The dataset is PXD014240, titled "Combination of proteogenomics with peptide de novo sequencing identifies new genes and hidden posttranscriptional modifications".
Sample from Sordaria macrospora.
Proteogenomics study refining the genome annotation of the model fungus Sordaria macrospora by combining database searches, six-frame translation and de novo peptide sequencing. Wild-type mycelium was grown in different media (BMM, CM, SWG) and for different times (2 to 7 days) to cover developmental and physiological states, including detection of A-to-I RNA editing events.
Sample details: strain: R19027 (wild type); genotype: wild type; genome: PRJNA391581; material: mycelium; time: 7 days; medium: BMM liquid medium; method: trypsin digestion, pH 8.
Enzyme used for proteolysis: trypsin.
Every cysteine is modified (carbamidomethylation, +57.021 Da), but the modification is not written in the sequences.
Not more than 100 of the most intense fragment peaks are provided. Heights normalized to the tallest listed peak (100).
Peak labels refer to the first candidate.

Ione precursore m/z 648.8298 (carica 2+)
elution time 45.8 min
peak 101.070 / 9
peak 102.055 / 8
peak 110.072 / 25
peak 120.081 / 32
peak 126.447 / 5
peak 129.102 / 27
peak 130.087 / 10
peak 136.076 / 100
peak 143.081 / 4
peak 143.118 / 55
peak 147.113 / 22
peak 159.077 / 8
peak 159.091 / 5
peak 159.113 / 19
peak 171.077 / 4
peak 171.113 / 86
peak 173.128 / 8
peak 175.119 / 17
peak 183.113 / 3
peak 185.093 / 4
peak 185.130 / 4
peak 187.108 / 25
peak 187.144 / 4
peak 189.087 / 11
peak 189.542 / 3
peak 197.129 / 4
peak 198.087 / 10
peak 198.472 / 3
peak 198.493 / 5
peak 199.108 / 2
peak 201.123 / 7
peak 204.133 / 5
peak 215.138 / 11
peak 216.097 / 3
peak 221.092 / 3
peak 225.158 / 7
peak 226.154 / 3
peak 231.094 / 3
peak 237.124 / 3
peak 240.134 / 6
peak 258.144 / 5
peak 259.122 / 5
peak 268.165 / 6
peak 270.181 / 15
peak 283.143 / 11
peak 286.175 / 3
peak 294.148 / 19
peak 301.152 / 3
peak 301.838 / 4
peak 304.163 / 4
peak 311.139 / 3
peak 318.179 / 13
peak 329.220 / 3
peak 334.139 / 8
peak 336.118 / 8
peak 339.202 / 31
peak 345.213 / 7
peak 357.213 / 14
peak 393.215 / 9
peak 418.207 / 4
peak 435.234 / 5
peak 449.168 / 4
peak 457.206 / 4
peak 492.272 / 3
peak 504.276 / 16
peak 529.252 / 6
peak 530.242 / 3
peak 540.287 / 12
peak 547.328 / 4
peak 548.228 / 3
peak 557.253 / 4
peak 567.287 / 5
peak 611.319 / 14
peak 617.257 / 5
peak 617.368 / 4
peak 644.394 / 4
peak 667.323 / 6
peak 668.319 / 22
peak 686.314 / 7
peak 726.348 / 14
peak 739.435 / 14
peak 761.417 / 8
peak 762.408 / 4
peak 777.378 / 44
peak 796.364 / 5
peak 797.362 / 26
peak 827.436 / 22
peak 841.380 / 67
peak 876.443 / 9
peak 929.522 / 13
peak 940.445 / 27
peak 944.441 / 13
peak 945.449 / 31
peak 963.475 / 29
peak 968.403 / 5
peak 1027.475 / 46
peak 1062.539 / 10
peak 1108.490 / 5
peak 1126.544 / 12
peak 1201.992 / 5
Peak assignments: 120.081 = imm(F), 129.102 = y1-H2O, 130.087 = y1-NH3, 143.118 = a2, 147.113 = y1, 171.113 = b2, 268.165 = int. VVS-H2O, 270.181 = b3, 286.175 = int. VVS, 294.148 = y2, 318.179 = int. AFV, 329.220 = a4, 334.139 = int. DAF, 339.202 = b4-H2O, 357.213 = b4, 393.215 = y3, 449.168 = int. N[+0.9840]DAF, 540.287 = y4, 611.319 = y5, 668.319 = b7-H2O, 726.348 = y6, 777.378 = y7-CH4SO, 841.380 = y7, 876.443 = y8-CH4SO, 940.445 = y8, 963.475 = y9-CH4SO, 1027.475 = y9, 1062.539 = y10-CH4SO, 1126.544 = y10
Top hit: AVVSVN[+0.9840]DAFVM[+15.9949]K (confidence 99%)
Modified residues: deamidation on N6 and oxidation on M11
Calculated monoisotopic mass: 1295.6431 Da
Precursor mass error: +1.5 ppm
Share of listed intensity explained: 52%
Backbone bonds with an ion: 10 of 11
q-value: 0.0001
Residues the ladder does not order: A1-V2